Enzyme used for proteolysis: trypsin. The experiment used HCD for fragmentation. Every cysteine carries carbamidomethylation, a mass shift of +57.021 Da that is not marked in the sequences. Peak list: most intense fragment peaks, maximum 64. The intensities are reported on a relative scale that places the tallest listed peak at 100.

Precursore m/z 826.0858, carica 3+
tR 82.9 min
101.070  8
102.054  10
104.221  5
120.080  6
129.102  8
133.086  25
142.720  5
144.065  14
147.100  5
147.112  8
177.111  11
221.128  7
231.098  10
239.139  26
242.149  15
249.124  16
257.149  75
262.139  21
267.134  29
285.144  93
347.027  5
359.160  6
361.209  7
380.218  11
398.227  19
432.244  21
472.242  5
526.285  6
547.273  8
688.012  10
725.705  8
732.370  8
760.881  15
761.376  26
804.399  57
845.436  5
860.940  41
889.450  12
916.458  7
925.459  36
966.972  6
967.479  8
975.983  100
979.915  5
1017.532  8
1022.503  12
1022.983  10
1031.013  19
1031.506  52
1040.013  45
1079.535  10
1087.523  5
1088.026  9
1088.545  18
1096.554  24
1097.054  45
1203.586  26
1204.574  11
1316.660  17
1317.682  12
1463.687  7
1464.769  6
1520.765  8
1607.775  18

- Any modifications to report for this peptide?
  Yes, modified as follows: acetylation on the N-terminus.

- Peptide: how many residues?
  Number of residues: 22.

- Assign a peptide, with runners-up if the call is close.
  [Acetyl]-ELLQTELSGFLDAQKDVDAVDK (0.99)

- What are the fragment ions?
  y18 2+ (975.983); b2 (285.144); a2 (257.149); y15 2+ (804.399); y19-NH3 2+ (1031.506); y19 2+ (1040.013); y20 2+ M+1 (1097.054); y16 2+ (860.940); y17 2+ (925.459); b2-H2O (267.134); y11 (1203.586); y7 (761.376); y20 2+ (1096.554); y4 (432.244); y2 (262.139); y19-H2O 2+ (1031.013); b3 (398.227); y15 (1607.775); y10 (1088.545); y12 (1316.660); y14 2+ (760.881); internal LQ (242.149); a1 (144.065); y8 (889.450); b3-H2O (380.218); immonium E (102.054); internal TE (231.098); y14 (1520.765); y1 (147.112); y1-H2O (129.102); y9 (1017.532); y13 2+ (732.370); y18-NH3 2+ (967.479); y5 (547.273); immonium Q (101.070); y3 (361.209); y17-H2O 2+ (916.458); b4 (526.285); immonium F (120.080); y18-H2O 2+ (966.972); internal LQTE (472.242)

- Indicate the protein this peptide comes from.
  Protein S100-A1 (S100A1, P23297), residues 36 to 57.